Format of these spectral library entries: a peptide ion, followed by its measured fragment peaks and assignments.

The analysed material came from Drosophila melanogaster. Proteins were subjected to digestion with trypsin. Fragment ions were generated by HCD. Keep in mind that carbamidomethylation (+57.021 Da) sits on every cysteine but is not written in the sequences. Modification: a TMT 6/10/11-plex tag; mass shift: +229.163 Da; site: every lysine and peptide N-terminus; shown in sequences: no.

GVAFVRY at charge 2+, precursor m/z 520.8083
110.072 [0.11]
112.087 [0.13] imm. R-NH3
115.087 [0.11]
116.071 [0.05]
120.081 [0.52] imm. F
136.076 [0.22] imm. Y
147.113 [0.03]
158.093 [0.11]
159.092 [0.09]
165.055 [0.04]
175.119 [0.27]
182.082 [0.04] y1
186.153 [0.05]
187.144 [0.05]
188.160 [0.03]
191.118 [0.03]
219.113 [0.06]
219.150 [0.03]
227.855 [0.03]
228.135 [0.04]
230.170 [0.29] tag ion
239.151 [0.05]
247.145 [0.03]
248.181 [0.03]
257.161 [0.04]
259.197 [0.03] a1
274.188 [0.03]
287.192 [0.08] b1
315.260 [0.04]
321.156 [0.17] y2-NH3
338.183 [0.03] y2
343.255 [0.05]
358.229 [0.03]
358.266 [0.09] a2
365.240 [0.03]
386.261 [0.17] b2
421.256 [0.03]
429.303 [0.04] a3
430.271 [0.03] b6^2
439.277 [1.00]
447.274 [0.04]
457.298 [0.47] b3
501.324 [0.04]
508.262 [0.03]
576.372 [0.14] a4
604.367 [0.50] b4
616.368 [0.03]
648.385 [0.04]
655.359 [0.04] y5
675.442 [0.03] a5
698.328 [0.03]
703.438 [0.09] b5
705.411 [0.03]
719.423 [0.05]
720.417 [0.11]
720.472 [0.05]
722.431 [0.14]
723.429 [0.18]
811.452 [0.06]
868.468 [0.04]
882.494 [0.04]
883.489 [0.11]
885.496 [0.15]
886.495 [0.20]
Posterior probability: 98%